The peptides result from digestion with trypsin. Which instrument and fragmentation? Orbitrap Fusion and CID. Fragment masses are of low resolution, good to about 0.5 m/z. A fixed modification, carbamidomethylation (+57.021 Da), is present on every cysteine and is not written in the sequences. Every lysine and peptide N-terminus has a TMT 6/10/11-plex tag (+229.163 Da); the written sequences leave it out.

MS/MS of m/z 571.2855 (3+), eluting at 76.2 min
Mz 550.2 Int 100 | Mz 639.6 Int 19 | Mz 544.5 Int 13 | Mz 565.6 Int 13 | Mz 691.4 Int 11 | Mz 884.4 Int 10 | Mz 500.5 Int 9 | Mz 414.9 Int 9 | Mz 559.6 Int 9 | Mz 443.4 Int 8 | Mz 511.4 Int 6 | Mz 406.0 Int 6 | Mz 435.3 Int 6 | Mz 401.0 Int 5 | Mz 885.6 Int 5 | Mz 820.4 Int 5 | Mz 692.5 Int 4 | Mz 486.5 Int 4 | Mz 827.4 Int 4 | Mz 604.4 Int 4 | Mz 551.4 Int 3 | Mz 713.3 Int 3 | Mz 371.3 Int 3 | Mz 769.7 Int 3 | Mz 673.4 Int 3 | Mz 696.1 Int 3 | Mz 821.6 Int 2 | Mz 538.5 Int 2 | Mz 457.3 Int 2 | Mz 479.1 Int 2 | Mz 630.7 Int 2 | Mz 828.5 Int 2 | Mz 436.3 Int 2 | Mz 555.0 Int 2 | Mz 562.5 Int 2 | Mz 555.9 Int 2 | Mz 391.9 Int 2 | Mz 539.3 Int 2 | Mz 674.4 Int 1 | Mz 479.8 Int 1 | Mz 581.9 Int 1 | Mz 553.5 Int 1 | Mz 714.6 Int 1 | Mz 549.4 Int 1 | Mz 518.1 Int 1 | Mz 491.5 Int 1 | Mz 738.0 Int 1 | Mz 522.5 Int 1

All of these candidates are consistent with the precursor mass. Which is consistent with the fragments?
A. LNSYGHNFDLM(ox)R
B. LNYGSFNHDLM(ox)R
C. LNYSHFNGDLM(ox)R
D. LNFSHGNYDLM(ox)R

Option D. Count of matched b and y ions: 9 for A, 9 for B, 8 for C and 17 for D.

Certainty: firm
Marked peaks: 435.3: y3, 550.2: y4, 713.3: y5, 827.4: y6, 884.4: y7, 511.4: y8 2+, 604.4: b3, 691.4: b4, 414.9: b5 2+, 443.4: b6 2+, 500.5: b7 2+, 639.6: b9 2+, 696.1: b10 2+, 673.4: b4-H2O, 565.6: precursor-H2O 3+, 436.3: y3 isotope, 674.4: b4-H2O isotope, 692.5: b4 isotope